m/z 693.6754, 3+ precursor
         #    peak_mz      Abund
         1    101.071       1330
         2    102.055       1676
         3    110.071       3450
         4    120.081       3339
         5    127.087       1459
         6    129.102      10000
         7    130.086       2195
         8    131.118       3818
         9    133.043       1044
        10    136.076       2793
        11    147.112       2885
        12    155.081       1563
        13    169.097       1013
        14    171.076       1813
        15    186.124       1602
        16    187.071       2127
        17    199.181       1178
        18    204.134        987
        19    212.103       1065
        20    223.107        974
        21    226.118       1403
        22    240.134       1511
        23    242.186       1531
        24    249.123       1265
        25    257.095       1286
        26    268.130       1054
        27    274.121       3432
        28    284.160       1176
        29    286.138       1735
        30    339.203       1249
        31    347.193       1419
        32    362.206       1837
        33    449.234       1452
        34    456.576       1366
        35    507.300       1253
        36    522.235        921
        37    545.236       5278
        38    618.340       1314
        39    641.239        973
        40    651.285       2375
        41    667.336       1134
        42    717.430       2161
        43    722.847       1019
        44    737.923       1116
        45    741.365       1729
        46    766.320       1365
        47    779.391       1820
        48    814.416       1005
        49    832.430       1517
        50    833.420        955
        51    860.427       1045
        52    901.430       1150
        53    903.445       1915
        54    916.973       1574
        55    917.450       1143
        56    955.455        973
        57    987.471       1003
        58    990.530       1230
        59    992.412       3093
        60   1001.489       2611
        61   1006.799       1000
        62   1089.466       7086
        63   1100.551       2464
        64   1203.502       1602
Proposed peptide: LC[Carbamidomethyl]TFILKNPPEN[Deamidated]SDSGTGK
Estimated confidence: 98%
PTMs: carbamidomethylation on C2 and deamidation on N12
Calculated monoisotopic mass: 2077.9990 Da
Species: Homo sapiens
Measured neutral mass: 2078.004 Da
Stretches of unproven order: L1-C2, T3-F4, L6-K7, P10-E11, S13-D14, G16-T17
Explained peaks: y1-H2O (129.102) | y11 (1089.466) | y11++ (545.236) | b2 (274.121) | immonium F (120.081) | y10 (992.412) | y1 (147.112) | y7 (651.285) | y1-NH3 (130.086) | y17++ (903.445) | y4 (362.206) | y15++ (779.391) | immonium E (102.055) | y2-H2O (186.124) | y12 (1203.502) | y5 (449.234) | y8 (766.320) | immonium C(cam) (133.043) | y14++ (722.847) | y2 (204.134) | internal-PPEN[Deamidated]SD (641.239) | b4 (522.235)

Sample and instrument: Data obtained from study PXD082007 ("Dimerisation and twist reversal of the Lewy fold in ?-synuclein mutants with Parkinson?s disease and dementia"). Organism: Homo sapiens. Protein digestion was performed with trypsin. Acquired with HCD fragmentation.